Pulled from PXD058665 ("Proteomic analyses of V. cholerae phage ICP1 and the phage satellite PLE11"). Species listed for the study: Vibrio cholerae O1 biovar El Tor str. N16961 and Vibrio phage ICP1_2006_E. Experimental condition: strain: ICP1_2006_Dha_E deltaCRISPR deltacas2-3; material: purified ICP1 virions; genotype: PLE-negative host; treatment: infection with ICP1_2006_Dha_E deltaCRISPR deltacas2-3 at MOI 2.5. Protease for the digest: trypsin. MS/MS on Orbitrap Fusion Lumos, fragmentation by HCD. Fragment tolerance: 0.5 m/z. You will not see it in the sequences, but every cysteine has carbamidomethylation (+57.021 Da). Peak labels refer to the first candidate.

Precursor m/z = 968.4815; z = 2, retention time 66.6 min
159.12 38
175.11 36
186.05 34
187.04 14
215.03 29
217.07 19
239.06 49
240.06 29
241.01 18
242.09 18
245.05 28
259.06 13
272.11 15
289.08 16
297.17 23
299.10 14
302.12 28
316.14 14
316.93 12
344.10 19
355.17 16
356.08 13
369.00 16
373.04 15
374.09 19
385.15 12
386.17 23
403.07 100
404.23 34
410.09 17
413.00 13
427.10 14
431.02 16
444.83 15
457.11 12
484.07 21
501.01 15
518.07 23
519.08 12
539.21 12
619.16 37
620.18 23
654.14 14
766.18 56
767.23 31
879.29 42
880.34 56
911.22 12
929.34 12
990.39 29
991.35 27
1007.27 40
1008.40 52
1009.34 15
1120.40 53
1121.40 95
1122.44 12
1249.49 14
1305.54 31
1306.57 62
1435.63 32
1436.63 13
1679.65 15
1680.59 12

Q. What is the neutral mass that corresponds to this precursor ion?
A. Result 1934.948 Da; calc: (m/z − 1.00728) × 2.

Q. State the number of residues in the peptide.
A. 17 residues in total.

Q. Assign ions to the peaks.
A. 403.07 = y(3) | 880.34 = y(15)-H2O++ | 766.18 = y(6) | 1120.40 = y(9) | 879.29 = y(7) | 1007.27 = y(8) | 159.12 = b(2) | 619.16 = y(5) | 175.11 = y(1) | 404.23 = y(3) isotope | 1305.54 = y(11) | 767.23 = y(6) isotope | 990.39 = y(8)-NH3 | 518.07 = y(4) | 484.07 = b(5)-H2O | 355.17 = b(4)-H2O | 289.08 = y(2) | 501.01 = y(4)-NH3 | 373.04 = b(4) | 385.15 = y(3)-H2O | 929.34 = b(9)

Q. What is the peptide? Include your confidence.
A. ASVDEEGKLQLFTDNNR
Conf.: confident, 99%

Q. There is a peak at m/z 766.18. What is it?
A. mz=766.18; ion=y(6); description=the last 6 residues (FTDNNR), charge 1+

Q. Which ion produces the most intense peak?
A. Ion y(3) is the peak at m/z 403.07: the last 3 residues (NNR), charge 1+.